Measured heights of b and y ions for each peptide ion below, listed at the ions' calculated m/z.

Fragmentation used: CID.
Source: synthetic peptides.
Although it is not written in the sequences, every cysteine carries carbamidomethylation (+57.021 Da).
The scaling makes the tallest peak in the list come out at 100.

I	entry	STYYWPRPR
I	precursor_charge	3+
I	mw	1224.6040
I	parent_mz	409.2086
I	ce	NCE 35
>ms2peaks
(175.119,3) <y1+>
(189.087,13) <b2+>
(263.166,2) <y4++>
(272.172,1) <y2+>
(352.150,2) <b3+>
(356.206,4) <y5++>
(428.273,1) <y3+>
(437.738,25) <y6++>
(477.727,1) <b7++>
(515.214,1) <b4+>
(519.269,100) <y7++>
(525.326,1) <y4+>
(526.253,3) <b8++>
(569.793,2) <y8++>
(701.293,1) <b5+>
(711.405,1) <y5+>
(798.346,1) <b6+>
(874.468,1) <y6+>

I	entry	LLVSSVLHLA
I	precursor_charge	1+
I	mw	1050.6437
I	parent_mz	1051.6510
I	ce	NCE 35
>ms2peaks
(326.244,1) <b3+>
(340.198,3) <y3+>
(413.276,1) <b4+>
(453.282,3) <y4+>
(500.308,1) <b5+>
(552.350,1) <y5+>
(599.376,3) <b6+>
(639.382,1) <y6+>
(712.460,3) <b7+>
(726.414,3) <y7+>
(825.483,2) <y8+>
(849.519,45) <b8+>
(938.567,1) <y9+>
(962.603,100) <b9+>

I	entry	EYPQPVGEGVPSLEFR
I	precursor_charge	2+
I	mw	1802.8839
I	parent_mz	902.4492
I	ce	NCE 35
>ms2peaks
(293.113,1) <b2+>
(322.187,1) <y2+>
(390.166,1) <b3+>
(451.230,2) <y3+>
(517.269,1) <y9++>
(518.225,1) <b4+>
(545.780,1) <y10++>
(564.314,1) <y4+>
(595.314,1) <y11++>
(615.277,1) <b5+>
(643.841,11) <y12++>
(651.346,1) <y5+>
(707.870,1) <y13++>
(714.346,3) <b6+>
(748.399,46) <y6+>
(756.396,100) <y14++>
(771.367,1) <b7+>
(837.928,2) <y15++>
(847.467,3) <y7+>
(904.489,1) <y8+>
(957.431,1) <b9+>
(1033.531,3) <y9+>
(1056.500,13) <b10+>
(1090.553,18) <y10+>
(1153.552,1) <b11+>
(1189.621,1) <y11+>
(1240.584,1) <b12+>
(1286.674,33) <y12+>
(1353.668,1) <b13+>
(1414.733,1) <y13+>
(1482.711,1) <b14+>
(1511.785,1) <y14+>
(1629.780,1) <b15+>
(1674.849,1) <y15+>